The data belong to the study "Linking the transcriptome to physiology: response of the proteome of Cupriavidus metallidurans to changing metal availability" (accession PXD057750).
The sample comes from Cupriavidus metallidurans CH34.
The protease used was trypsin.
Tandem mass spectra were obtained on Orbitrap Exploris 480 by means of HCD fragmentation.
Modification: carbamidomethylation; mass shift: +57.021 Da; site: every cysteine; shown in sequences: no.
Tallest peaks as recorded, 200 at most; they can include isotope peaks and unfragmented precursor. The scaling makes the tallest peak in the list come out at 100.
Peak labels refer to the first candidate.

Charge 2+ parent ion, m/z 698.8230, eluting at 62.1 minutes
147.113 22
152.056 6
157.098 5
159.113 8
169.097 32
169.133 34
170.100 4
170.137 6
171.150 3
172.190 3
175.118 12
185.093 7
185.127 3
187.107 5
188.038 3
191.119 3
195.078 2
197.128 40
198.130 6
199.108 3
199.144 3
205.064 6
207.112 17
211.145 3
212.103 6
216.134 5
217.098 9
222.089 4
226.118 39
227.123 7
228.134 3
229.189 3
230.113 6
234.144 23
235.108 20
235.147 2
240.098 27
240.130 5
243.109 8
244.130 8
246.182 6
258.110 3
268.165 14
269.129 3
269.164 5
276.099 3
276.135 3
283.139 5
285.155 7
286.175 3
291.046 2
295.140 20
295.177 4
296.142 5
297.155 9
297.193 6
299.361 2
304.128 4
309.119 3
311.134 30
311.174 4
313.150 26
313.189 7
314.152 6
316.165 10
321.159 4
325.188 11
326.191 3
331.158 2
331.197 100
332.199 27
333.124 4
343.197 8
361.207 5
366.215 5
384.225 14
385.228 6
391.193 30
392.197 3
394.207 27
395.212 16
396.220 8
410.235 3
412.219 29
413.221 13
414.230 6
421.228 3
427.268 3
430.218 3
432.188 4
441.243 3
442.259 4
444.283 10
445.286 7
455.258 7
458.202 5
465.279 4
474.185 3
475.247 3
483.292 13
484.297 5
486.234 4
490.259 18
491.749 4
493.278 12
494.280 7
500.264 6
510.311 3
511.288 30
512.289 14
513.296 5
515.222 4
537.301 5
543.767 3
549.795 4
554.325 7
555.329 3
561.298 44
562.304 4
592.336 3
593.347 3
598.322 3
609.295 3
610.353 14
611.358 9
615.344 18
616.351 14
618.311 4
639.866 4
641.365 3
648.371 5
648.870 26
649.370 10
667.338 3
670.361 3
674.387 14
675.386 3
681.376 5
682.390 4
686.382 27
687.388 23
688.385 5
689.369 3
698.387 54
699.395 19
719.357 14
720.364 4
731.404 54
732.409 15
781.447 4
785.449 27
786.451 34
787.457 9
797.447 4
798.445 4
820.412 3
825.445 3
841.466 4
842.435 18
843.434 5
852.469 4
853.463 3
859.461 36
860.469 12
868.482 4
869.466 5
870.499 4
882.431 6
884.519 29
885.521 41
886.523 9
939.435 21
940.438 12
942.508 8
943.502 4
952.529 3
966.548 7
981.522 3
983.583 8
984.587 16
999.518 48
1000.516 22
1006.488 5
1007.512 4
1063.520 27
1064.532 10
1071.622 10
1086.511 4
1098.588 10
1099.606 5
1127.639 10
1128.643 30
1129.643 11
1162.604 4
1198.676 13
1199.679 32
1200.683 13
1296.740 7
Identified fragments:
ion	m/z
y1	147.11
y2	246.18
y3	361.21
y4	490.26
y5	618.31
y6	719.36
y7	882.43
y8	939.44
y9	1086.51
y9++	543.77
b2	240.10
b3	311.13
b4	458.20
b5	515.22
y3-H2O	343.20
b2-H2O	222.09
a2	212.10
a3	283.14
y6 isotope	720.36
y8 isotope	940.44
Suggested sequence: (-17.03)-QQAFGYTQEDVK
Confidence: 90%
Next best: nothing close
PTMs: cyclisation to pyroglutamate on the N-terminus; Error: +0.6 ppm; Share of listed intensity explained: 10%; Cleavages seen: 10 of 11; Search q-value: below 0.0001
Looks chimeric with: VPAGSVVVAGNLPSK (2+), giving b2 197.13, y2 234.14, b3 268.17, b4 325.19, y3 331.20, b5 412.22, y4 444.28, b6 511.29, b7 610.35, y6 615.34, y7 686.38, y8 785.45, y9 884.52, y10 983.58, y12 1127.64, y13 1198.68